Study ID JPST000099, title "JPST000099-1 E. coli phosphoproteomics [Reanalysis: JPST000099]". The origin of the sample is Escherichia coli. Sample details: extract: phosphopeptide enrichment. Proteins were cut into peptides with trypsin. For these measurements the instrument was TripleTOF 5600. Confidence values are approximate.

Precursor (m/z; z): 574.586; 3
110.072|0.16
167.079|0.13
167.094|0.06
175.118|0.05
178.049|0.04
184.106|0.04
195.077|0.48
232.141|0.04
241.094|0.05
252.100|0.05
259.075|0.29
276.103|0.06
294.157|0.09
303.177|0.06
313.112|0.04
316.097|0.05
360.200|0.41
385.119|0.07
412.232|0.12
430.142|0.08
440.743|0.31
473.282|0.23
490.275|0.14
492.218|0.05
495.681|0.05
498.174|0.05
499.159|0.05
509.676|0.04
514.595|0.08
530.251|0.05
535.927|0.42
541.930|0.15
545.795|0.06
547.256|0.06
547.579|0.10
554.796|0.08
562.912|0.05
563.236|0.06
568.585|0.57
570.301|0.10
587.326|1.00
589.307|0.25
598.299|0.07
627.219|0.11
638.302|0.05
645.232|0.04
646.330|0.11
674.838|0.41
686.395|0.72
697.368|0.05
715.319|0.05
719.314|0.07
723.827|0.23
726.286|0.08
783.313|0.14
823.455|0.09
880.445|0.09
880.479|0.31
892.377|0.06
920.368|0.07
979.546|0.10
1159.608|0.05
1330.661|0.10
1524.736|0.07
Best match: QM(+15.99)GNS(+79.97)EVGHVNLGAGR, probability 0.99
PTMs: oxidation on M2 and phosphorylation on S5
Chemical formula: C65H109N24O27PS
Share of listed intensity explained: 69%
Cleavages seen: 13 of 15
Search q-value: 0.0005
Protein match: 2,3-bisphosphoglycerate-independent phosphoglycerate mutase (gpmI, Q8XDE9)
Taxon: Escherichia coli
Order not shown by the fragments: Q1-M2, G3-N4
Peaks accounted for: 110.07 Imm-H, 175.12 y1, 232.14 y2, 259.08 b2-NH3, 276.10 b2, 294.16 internal VGH, 303.18 y3, 316.10 b3-NH3, 360.20 y4, 412.23 y8++, 430.14 b4-NH3, 440.74 y9++, 473.28 y5, 490.28 y10++, 509.68 b9-H2O++, 541.93 precursor-H3PO4+++, 545.80 y11-H2O++, 554.80 y11++, 568.59 precursor-H2O+++, 570.30 y6-NH3, 587.33 y6, 589.31 y12-H3PO4++, 638.30 y12++, 645.23 b6-H3PO4, 646.33 y13-H3PO4++, 674.84 y14-H3PO4++, 686.40 y7, 715.32 y14-NH3++, 723.83 y14++, 823.46 y8, 880.48 y9, 979.55 y10